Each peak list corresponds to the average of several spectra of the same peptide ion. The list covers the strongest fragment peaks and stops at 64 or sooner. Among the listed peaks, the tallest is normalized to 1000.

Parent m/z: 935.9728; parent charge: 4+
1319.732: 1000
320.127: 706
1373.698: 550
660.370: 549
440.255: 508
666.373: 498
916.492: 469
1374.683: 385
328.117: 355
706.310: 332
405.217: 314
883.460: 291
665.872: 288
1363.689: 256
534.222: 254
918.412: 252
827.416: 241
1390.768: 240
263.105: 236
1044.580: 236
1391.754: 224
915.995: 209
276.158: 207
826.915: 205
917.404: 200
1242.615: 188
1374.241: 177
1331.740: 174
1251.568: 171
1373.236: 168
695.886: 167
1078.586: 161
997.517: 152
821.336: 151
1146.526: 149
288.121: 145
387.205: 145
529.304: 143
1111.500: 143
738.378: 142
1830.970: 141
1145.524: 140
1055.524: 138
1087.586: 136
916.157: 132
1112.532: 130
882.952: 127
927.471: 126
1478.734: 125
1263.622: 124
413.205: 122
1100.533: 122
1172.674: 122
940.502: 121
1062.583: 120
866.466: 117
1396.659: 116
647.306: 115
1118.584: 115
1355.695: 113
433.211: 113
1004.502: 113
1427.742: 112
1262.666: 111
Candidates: {"FDGLSEAEFPGTVHVAGPVPDDIAPGSVLKFESVKE": "90%"}
Cleavages seen: 12 of 35 | Residues the ladder does not order: F1-D2, S5-F9, P10-T12, V13-V19, D21-I23, P25-L29, F31-V34, K35-E36
Marked peaks:
mz,ion
263.105,b2+
276.158,y2+
288.121,int SEA
320.127,b3+
328.117,int PDD
405.217,a4+
433.211,b4+
660.370,y12++
695.886,y13++
738.378,y6+
866.466,y7+
915.995,y17++
1004.502,b20++
1251.568,b12+
1319.732,y12+
1373.236,y27++
1390.768,y13+
1391.754,y13+ 13C
1830.970,y17+

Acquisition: This one is from Escherichia coli. Dissociation method: HCD.